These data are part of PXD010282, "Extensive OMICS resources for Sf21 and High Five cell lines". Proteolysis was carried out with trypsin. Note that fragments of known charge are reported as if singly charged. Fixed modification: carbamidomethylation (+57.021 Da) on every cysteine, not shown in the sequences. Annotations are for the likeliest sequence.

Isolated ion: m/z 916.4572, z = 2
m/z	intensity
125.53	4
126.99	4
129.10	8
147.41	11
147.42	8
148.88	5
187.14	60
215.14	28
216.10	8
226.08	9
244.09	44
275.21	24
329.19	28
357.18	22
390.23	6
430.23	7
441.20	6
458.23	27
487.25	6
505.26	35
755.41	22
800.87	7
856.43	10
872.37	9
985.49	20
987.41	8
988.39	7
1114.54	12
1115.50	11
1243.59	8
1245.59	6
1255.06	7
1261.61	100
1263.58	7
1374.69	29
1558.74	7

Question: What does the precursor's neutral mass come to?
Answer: 1830.900 Da, i.e. (m/z − 1.00728) × 2.

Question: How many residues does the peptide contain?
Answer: A total of 15 residues.

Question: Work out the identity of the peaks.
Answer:
275.21  y2 +KK
390.23  y3 +D
505.26  y4 +N[Deamidated]
755.41  y6 +HL
985.49  y8 +ET
1114.54  y9 +E
1261.61  y10 +F
1374.69  y11 +I
215.14  b2 +TL
329.19  b3 +N
458.23  b4 +E
129.10  y1-H2O
487.25  y4-H2O
1243.59  y10-H2O
800.87  y13-NH3++
441.20  b4-NH3
187.14  a2
216.10  NE-CO internal
226.08  NE-H2O internal
244.09  NE internal
357.18  LNE internal

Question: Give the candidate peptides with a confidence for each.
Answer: TLNEIFEETHLN[Deamidated]DKK - 98%

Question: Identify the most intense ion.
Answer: m/z 1261.61 corresponds to y10, i.e. the last 10 residues (FEETHLNDKK), charge 1+.